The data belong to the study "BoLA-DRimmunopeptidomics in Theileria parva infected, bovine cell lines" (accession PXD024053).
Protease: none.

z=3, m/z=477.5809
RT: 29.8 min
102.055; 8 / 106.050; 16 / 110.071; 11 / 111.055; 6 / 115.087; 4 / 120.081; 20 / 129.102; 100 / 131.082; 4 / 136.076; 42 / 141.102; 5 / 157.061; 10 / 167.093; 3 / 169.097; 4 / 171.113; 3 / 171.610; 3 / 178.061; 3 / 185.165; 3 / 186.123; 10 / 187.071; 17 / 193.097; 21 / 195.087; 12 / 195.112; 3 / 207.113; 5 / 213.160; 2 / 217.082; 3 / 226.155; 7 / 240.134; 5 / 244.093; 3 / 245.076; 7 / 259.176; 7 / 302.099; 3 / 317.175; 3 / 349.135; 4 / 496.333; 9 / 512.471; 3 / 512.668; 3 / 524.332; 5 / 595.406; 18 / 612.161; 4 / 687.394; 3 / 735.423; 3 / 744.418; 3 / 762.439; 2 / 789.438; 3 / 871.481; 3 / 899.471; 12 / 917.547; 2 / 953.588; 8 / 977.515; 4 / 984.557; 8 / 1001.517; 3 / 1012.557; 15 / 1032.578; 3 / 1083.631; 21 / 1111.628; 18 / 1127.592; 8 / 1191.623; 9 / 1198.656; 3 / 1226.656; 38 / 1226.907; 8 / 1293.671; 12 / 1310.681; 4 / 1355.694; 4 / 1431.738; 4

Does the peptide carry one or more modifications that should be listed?
None.

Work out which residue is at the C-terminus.
Glycine, written G.

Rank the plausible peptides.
{"GHGKYEKVLVDEG": 0.99}

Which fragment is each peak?
136.076 is immonium Y, 1226.656 is b11, 1083.631 is a10, 1111.628 is b10, 187.071 is y2-H2O, 1012.557 is b9, 899.471 is b8, 195.087 is b2, 110.071 is immonium H, 102.055 is immonium E, 984.557 is a9, 1355.694 is b12, 1198.656 is a11, 871.481 is a8, 167.093 is a2, 302.099 is y3-H2O

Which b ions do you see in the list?
b2, b8, b9, b10, b11 and b12.

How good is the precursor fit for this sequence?
The m/z should be 477.5807 in theory, so the error is +0.5 ppm.

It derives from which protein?
Lymphocyte specific protein 1 (LSP1, A0AAA9S939), residues 519 to 531.